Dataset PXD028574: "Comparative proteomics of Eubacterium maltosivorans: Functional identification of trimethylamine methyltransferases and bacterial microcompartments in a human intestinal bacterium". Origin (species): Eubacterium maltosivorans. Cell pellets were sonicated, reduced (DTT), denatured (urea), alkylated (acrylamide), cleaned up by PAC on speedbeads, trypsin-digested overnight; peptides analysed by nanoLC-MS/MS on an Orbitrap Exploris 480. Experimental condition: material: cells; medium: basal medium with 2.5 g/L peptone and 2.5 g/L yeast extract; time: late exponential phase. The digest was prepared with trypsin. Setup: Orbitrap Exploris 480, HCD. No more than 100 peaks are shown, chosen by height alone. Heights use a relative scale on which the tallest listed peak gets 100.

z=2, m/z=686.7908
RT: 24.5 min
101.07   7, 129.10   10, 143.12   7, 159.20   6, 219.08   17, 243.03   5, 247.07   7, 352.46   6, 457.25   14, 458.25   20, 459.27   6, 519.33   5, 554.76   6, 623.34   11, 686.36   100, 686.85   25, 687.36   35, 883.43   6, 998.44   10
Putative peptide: DMQDMEFTVEK 90%
Formula: C57H89N13O22S2 | Calculated mass: 1371.5687 Da | Precursor error: -1.2 ppm | Backbone bonds with an ion: 4 of 10 | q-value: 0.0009 | Taxon: Eubacterium maltosivorans | Precursor neutral mass: 1371.567 Da | Order not shown by the fragments: D1-M2, M5-E6, F7-K11
Fragment annotation: 623.34 y5 | 883.43 y7 +ME | 998.44 y8 +D | 247.07 b2 +DM | 129.10 y1-H2O | 458.25 y4-H2O | 554.76 y9-H2O^2+ | 219.08 a2 | 101.07 immonium Q